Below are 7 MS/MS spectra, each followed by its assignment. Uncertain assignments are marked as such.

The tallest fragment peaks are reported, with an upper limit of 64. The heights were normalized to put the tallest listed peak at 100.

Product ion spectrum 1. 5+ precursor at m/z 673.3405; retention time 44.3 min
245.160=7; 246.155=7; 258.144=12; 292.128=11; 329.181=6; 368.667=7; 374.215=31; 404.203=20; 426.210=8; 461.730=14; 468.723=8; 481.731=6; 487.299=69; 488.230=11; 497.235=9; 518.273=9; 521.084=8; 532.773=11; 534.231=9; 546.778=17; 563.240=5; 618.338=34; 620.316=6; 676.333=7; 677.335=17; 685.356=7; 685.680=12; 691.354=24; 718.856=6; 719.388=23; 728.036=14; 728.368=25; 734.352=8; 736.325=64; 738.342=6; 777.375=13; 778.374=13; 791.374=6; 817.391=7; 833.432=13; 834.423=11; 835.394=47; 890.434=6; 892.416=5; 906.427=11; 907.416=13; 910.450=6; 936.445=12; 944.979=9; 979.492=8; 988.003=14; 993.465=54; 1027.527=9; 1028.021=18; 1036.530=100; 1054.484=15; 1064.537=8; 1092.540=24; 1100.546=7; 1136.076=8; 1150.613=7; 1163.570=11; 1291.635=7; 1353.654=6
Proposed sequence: TTFRDDVTGVAQPSFERPHALGFNTMLQAR
Reliability: 99%
Precursor neutral mass: 3361.666 Da
Order not fixed by the main ion series: T1-D6, S14-A20, L21-F23, A29-R30
Explained peaks:
246.16,y_2+
374.22,y_3+
487.30,y_4+
618.34,y_5+
719.39,y_6+
833.43,y_7+
1150.61,y_10+
988.00,y_17++
1036.53,y_18++
691.35,y_18+++
1136.08,y_20++
736.33,b_6+
368.67,b_6++
835.39,b_7+
936.45,b_8+
468.72,b_8++
993.47,b_9+
497.24,b_9++
1092.54,b_10+
1163.57,b_11+
1291.64,b_12+
979.49,y_17-NH3++
1027.53,y_18-H2O++
1028.02,y_18-NH3++
817.39,b_7-H2O+
488.23,b_9-H2O++
1064.54,a_10+
258.14,int. VTG
329.18,int. TGVA
534.23,int. FRDD

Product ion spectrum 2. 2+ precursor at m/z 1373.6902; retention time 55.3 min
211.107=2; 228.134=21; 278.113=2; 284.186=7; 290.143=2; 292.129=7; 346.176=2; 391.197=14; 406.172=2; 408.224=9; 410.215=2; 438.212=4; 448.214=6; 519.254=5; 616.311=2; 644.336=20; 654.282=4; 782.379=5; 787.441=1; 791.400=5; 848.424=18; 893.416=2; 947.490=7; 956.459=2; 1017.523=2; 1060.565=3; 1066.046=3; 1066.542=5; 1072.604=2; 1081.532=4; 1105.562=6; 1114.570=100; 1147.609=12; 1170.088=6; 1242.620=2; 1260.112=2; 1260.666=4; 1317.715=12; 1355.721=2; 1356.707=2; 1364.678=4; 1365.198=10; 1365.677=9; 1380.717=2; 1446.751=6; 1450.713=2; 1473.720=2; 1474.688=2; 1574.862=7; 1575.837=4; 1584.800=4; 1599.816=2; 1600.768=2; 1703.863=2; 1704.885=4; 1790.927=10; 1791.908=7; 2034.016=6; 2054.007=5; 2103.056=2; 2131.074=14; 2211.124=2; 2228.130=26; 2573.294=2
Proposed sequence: LNYQPPGWSEKEGISLVGFPVSADR
Reliability: 99%
Precursor neutral mass: 2745.366 Da
Order not fixed by the main ion series: L1-N2, G7-W8, S9-E10, G13-I14, P20-V21, S22-A23, D24-R25
Explained peaks:
290.14,y_2+
448.21,y_4+
644.34,y_6+
791.40,y_7+
848.42,y_8+
947.49,y_9+
1060.57,y_10+
1147.61,y_11+
1317.72,y_13+
1446.75,y_14+
1574.86,y_15+
1790.93,y_17+
2034.02,y_19+
1017.52,y_19++
2131.07,y_20+
1066.05,y_20++
2228.13,y_21+
1114.57,y_21++
228.13,b_2+
391.20,b_3+
519.25,b_4+
616.31,b_5+
956.46,b_8+
2103.06,b_19+
2211.12,y_21-NH3+
1105.56,y_21-H2O++
1170.09,y_22-NH3++
211.11,b_2-NH3+
1364.68,precursor-H2O++
278.11,int. NY
292.13,int. YQ
406.17,int. NYQ
438.21,int. PPGW
1066.54,y_20++ M+1

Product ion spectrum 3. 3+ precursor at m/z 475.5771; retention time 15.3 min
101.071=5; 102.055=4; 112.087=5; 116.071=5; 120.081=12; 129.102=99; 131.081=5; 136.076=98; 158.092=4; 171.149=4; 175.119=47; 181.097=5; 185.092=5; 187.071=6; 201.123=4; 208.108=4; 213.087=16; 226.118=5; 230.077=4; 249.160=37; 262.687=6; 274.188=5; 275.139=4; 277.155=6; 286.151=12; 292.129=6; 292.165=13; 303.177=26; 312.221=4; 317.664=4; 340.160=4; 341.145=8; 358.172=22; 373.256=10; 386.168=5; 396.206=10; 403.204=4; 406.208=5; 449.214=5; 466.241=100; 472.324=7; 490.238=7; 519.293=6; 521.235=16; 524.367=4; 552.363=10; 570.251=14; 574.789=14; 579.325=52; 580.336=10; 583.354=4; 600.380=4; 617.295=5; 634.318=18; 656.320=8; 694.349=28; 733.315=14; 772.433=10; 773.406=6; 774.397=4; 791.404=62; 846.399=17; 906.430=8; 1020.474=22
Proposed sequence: LYKNDPDIYQR
Reliability: 99%
Precursor neutral mass: 1423.709 Da
Order not fixed by the main ion series: none
Explained peaks:
175.12,y_1+
303.18,y_2+
466.24,y_3+
579.33,y_4+
694.35,y_5+
791.40,y_6+
396.21,y_6++
906.43,y_7+
1020.47,y_8+
574.79,y_9++
656.32,y_10++
277.16,b_2+
519.29,b_4+
634.32,b_5+
317.66,b_5++
846.40,b_7+
158.09,y_1-NH3+
286.15,y_2-NH3+
449.21,y_3-NH3+
617.30,b_5-NH3+
249.16,a_2+
185.09,int. DP-CO
213.09,int. DP
230.08,int. ND
292.13,int. YQ
292.17,int. YK
358.17,int. KND
406.21,int. YKN
521.24,int. YKND
101.07,immonium Q
112.09,immonium R-NH3
136.08,immonium Y
Looks chimeric with: KRPAVVGDQVVVR/3 at m/z 474.96, with y_2+ 274.19, y_3+ 373.26, y_4+ 472.32, b_5+ 552.36, y_5+ 600.38, y_7+ 772.43

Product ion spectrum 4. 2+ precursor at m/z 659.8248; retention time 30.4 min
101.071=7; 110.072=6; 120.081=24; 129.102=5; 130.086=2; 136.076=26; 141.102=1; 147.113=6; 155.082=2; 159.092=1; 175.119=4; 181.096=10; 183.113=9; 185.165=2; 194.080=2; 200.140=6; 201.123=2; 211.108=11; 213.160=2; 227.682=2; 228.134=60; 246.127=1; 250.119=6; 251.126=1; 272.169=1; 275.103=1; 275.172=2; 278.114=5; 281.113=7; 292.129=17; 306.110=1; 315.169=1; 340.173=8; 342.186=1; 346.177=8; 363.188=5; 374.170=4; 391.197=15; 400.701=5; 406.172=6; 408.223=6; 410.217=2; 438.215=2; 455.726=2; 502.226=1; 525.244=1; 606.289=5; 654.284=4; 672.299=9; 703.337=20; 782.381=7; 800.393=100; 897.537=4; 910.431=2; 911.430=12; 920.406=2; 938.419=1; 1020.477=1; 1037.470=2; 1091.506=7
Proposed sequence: LNYQPPGWSEK
Reliability: 99%
Precursor neutral mass: 1317.635 Da
Order not fixed by the main ion series: L1-N2, G7-W8, S9-E10
Explained peaks:
147.11,y_1+
363.19,y_3+
606.29,y_5+
703.34,y_6+
800.39,y_7+
400.70,y_7++
1091.51,y_9+
228.13,b_2+
391.20,b_3+
129.10,y_1-H2O+
130.09,y_1-NH3+
782.38,y_7-H2O+
911.43,y_8-NH3+
455.73,y_8-H2O++
211.11,b_2-NH3+
374.17,b_3-NH3+
502.23,b_4-NH3+
200.14,a_2+
155.08,int. PG
250.12,int. NY-CO
278.11,int. NY
292.13,int. YQ
406.17,int. NYQ
438.22,int. PPGW
525.24,int. PPGWS
654.28,int. PPGWSE
101.07,immonium Q
136.08,immonium Y
159.09,immonium W

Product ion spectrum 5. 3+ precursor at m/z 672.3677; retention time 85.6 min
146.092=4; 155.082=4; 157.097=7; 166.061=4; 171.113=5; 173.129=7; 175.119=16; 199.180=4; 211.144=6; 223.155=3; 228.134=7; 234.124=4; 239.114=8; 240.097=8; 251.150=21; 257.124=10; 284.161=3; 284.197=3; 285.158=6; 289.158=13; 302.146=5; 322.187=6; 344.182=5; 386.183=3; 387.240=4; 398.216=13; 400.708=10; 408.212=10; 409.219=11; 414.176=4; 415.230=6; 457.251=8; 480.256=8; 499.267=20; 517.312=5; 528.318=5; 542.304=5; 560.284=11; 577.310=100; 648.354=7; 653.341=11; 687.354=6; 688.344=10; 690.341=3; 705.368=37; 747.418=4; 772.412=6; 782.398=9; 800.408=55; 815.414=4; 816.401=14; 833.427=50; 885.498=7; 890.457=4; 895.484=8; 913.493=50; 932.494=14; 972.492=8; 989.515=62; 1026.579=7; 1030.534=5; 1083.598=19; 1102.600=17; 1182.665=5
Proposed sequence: LHFTPGFIIGVQQPASFR
Reliability: 50%
Alternatives: LHFTPGFILGVQQPASFR (confidence 50%)
Precursor neutral mass: 2014.081 Da
Explained peaks, taking the likeliest candidate:
175.12,y_1+
322.19,y_2+
409.22,y_3+
480.26,y_4+
577.31,y_5+
289.16,y_5++
705.37,y_6+
833.43,y_7+
932.49,y_8+
989.52,y_9+
1102.60,y_10+
251.15,b_2+
398.22,b_3+
499.27,b_4+
653.34,b_6+
800.41,b_7+
400.71,b_7++
913.49,b_8+
457.25,b_8++
1026.58,b_9+
1083.60,b_10+
542.30,b_10++
1182.67,b_11+
560.28,y_5-NH3+
687.35,y_6-H2O+
688.34,y_6-NH3+
344.18,y_6-H2O++
815.41,y_7-H2O+
816.40,y_7-NH3+
408.21,y_7-H2O++
972.49,y_9-NH3+
782.40,b_7-H2O+
895.48,b_8-H2O+
223.16,a_2+
772.41,a_7+
885.50,a_8+
155.08,int. PG
157.10,int. GV
171.11,int. IG
228.13,int. VQ
257.12,int. QQ
284.20,int. IIG
285.16,int. GVQ
386.18,int. HFT
528.32,int. PGFII

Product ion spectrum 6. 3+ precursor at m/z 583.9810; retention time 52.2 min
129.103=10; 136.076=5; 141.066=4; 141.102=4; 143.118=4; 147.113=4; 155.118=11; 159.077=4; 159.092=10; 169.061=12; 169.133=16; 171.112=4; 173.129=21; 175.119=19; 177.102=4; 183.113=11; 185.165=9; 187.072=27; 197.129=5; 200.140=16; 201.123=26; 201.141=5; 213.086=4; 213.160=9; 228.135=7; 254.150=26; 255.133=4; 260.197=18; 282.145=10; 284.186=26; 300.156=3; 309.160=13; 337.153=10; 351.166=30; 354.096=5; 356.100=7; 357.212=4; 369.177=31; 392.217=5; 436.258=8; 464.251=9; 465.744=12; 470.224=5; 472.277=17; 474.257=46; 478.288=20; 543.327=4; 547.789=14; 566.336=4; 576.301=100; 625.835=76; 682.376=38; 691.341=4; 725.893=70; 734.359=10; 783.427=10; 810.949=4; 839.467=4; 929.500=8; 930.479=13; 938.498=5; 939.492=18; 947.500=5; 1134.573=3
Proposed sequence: EGISLVGFPVSADRFR
Reliability: 99%
Precursor neutral mass: 1748.921 Da
Order not fixed by the main ion series: P9-D13, R14-F15
Explained peaks:
175.12,y_1+
478.29,y_3+
947.50,y_8+
474.26,y_8++
547.79,y_9++
576.30,y_10++
625.84,y_11++
682.38,y_12++
725.89,y_13++
810.95,y_15++
187.07,b_2+
300.16,b_3+
734.36,y_6-NH3+
929.50,y_8-H2O+
930.48,y_8-NH3+
465.74,y_8-NH3++
1134.57,y_10-NH3+
169.06,b_2-H2O+
282.15,b_3-H2O+
369.18,b_4-H2O+
159.08,a_2+
143.12,int. GI-CO
169.13,int. PV-CO
171.11,int. GI
173.13,int. IS-CO
183.11,int. IS-H2O
185.17,int. LV-CO
197.13,int. PV
201.12,int. IS
213.16,int. LV
357.21,int. SLVG
470.22,int. PVSAD

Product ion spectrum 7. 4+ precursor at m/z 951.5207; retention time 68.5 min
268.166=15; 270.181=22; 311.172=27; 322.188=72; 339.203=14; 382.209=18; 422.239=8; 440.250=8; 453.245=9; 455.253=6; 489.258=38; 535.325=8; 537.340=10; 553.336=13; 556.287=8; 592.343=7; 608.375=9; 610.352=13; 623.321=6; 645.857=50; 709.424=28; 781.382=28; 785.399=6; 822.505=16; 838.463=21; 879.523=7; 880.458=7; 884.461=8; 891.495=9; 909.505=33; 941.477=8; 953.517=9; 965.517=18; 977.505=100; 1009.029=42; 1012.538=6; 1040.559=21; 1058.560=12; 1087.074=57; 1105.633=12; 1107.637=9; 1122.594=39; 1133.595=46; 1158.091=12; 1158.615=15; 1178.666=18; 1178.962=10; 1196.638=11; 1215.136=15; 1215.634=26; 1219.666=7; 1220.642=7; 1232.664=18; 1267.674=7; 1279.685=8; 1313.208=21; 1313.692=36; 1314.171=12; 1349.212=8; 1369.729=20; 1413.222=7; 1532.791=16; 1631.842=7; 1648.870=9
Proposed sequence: GLVPGLATLGVEAPVNAAGVSGQIVYHVGVPVGTSVDFR
Reliability: 99%
Precursor neutral mass: 3802.054 Da
Order not fixed by the main ion series: G1-V3, P4-L6, P14-V15, G22-I24, G29-V30, G33-T34, S35-D37, F38-R39
Explained peaks:
322.19,y_2+
623.32,y_5+
781.38,y_7+
880.46,y_8+
977.51,y_9+
489.26,y_9++
1133.60,y_11+
1232.66,y_12+
1369.73,y_13+
1532.79,y_14+
1631.84,y_15+
965.52,y_18++
1009.03,y_19++
1058.56,y_20++
1087.07,y_21++
1122.59,y_22++
1158.09,y_23++
1215.14,y_24++
1313.21,y_26++
1413.22,y_28++
270.18,b_3+
537.34,b_6+
608.38,b_7+
709.42,b_8+
822.51,b_9+
879.52,b_10+
1107.64,b_12+
1178.67,b_13+
1215.63,y_12-NH3+
268.17,int. PGL
311.17,int. PVN
339.20,int. PGLA
382.21,int. APVN
440.25,int. PGLAT
453.25,int. PVNAA
553.34,int. PGLATL

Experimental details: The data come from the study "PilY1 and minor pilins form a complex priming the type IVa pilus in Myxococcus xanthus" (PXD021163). The origin of the sample is Myxococcus xanthus DK 1622. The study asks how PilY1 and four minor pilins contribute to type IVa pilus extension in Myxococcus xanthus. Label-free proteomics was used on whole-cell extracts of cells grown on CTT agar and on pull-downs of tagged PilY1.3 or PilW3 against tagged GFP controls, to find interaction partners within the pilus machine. Peptides were generated by digestion with trypsin. What were the spectra measured on? Q Exactive.